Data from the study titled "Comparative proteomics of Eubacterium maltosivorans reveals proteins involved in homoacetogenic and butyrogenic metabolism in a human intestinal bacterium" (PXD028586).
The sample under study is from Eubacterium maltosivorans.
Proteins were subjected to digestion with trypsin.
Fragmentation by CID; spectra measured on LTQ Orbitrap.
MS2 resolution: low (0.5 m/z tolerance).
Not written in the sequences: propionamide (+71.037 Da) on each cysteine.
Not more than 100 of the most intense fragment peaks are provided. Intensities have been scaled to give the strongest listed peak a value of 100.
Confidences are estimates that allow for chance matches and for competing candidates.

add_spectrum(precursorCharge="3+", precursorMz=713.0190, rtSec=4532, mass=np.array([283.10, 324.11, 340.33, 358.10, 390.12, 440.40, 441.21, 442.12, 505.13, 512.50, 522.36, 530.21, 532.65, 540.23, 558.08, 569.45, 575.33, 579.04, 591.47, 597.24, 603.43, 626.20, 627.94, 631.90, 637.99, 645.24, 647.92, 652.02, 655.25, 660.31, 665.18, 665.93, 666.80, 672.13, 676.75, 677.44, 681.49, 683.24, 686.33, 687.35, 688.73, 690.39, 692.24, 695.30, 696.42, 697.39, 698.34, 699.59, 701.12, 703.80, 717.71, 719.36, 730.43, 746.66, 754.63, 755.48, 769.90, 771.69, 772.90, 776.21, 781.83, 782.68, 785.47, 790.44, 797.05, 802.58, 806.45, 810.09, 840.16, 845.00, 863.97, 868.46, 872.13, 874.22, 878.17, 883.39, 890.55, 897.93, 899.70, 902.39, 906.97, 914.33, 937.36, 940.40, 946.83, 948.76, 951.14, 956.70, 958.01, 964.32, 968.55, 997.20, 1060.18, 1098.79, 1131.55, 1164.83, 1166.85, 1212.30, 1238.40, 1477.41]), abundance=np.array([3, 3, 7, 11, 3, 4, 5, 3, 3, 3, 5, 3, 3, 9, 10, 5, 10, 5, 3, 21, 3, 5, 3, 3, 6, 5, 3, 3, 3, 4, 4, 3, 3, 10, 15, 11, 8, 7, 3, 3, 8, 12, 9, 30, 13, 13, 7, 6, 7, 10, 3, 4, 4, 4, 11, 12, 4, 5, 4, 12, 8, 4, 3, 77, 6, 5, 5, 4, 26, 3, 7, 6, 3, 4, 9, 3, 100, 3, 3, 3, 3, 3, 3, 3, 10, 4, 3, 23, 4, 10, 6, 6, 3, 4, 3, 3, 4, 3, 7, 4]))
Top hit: GSGGVTVARPEGFM(+15.99)EALTDAR
Confidence in the match: 99%
Runners-up: none
Chemical formula: C89H145N27O32S
Calculated monoisotopic mass: 2136.0270 Da
Matched intensity: 37%
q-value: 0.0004
Protein match: Aldehyde ferredoxin oxidoreductase (CPZ25_002030, A0A4P9C438)
Location: 204-224
Organism: Eubacterium maltosivorans
Measured neutral mass: 2136.035 Da
Ion assignments: y16++ = 890.55 | y14++ = 790.44 | y15++ = 840.16 | y12++ = 676.75 | b5+ = 358.10 | y13++ = 754.63 | b7+ = 558.08 | y5+ = 575.33 | b19++ = 946.83 | b7-H2O+ = 540.23 | y18++ = 968.55 | b9+ = 785.47